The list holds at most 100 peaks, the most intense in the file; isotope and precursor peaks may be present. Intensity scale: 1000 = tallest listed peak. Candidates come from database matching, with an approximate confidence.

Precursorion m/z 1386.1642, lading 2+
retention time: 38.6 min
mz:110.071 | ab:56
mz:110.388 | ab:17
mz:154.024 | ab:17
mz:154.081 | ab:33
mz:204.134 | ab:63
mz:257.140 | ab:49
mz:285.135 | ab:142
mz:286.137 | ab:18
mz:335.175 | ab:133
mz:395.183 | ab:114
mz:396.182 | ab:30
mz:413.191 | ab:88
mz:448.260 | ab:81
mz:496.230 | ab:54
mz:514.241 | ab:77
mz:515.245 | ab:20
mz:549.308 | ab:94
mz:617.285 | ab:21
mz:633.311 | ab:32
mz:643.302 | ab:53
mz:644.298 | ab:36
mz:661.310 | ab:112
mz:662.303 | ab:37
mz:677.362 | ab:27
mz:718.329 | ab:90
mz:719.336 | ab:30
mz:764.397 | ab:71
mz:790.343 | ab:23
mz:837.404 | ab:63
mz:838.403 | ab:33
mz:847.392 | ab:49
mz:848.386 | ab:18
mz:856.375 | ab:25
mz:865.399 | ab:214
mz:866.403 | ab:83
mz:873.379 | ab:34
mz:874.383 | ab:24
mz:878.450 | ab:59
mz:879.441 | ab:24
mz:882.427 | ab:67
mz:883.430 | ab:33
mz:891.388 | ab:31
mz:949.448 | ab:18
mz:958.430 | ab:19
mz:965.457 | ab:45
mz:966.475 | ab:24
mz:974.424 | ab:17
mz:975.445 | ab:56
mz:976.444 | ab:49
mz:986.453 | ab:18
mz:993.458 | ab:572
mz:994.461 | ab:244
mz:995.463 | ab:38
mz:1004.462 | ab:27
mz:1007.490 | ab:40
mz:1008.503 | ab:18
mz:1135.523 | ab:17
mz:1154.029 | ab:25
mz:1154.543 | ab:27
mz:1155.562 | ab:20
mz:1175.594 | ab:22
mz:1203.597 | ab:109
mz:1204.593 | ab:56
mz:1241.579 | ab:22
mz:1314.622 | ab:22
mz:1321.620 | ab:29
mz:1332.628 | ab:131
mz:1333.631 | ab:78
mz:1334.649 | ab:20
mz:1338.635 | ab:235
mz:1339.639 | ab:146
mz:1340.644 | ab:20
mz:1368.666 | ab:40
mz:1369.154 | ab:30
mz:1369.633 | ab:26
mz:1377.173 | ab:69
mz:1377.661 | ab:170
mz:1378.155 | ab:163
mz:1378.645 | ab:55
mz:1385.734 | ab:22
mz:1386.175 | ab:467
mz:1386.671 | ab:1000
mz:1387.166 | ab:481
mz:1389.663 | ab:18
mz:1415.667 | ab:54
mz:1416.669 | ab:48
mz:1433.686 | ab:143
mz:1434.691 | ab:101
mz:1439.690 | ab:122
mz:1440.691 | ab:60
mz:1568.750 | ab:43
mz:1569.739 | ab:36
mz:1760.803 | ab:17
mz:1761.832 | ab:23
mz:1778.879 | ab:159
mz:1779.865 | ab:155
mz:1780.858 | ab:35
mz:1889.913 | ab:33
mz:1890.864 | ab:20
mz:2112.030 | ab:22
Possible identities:
#1 HFQTFGFQPIETPSFENSQTLMGK, 99%
Modified residues: none
Precursor mass error: +2.8 ppm
Explained intensity: 63%
Bond coverage: 19 of 23
Observed mass: 2770.314 Da
Stretches of unproven order: H1-F2, P9-I10, S14-F15, G23-K24
Assigned peaks: {"110.071": "immonium H", "204.134": "y2", "257.140": "a2", "285.135": "b2", "286.137": "internal TPS", "335.175": "y3", "395.183": "b3-H2O", "413.191": "b3", "448.260": "y4", "496.230": "b4-H2O", "514.241": "b4", "515.245": "b4+i", "549.308": "y5", "633.311": "a5", "643.302": "b5-H2O", "661.310": "b5", "677.362": "y6", "718.329": "b6", "719.336": "b6+i", "764.397": "y7", "837.404": "a7", "838.403": "a7+i", "847.392": "b7-H2O", "865.399": "b7", "866.403": "b7+i", "878.450": "y8", "965.457": "a8", "975.445": "b8-H2O", "976.444": "b8-H2O+i", "993.458": "b8", "994.461": "b8+i", "995.463": "b8+2i", "1004.462": "b17^2", "1007.490": "y9", "1008.503": "y9+i", "1154.029": "b20-NH3^2", "1175.594": "a10", "1203.597": "b10", "1204.593": "b10+i", "1241.579": "y11", "1314.622": "b11-H2O", "1321.620": "y12-NH3", "1332.628": "b11", "1333.631": "b11+i", "1338.635": "y12", "1339.639": "y12+i", "1340.644": "y12+2i", "1377.173": "precursor-H2O^2", "1377.661": "precursor-NH3^2", "1378.155": "precursor-NH3^2+i", "1378.645": "precursor-NH3^2+2i", "1415.667": "b12-H2O", "1416.669": "b12-H2O+i", "1433.686": "b12", "1434.691": "b12+i", "1439.690": "y13", "1440.691": "y13+i", "1568.750": "y14", "1761.832": "y16-NH3", "1778.879": "y16", "1889.913": "y17-NH3"}

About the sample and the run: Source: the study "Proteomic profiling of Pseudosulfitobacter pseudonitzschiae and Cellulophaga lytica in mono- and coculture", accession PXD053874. Species in the dataset: Cellulophaga lytica and Pseudosulfitobacter pseudonitzschiae. Recorded for this sample: material: cells from agar colonies; medium: RMAR agar (1.2% agar). Proteolysis was carried out with trypsin. Run on Orbitrap Exploris 480, fragmented with HCD.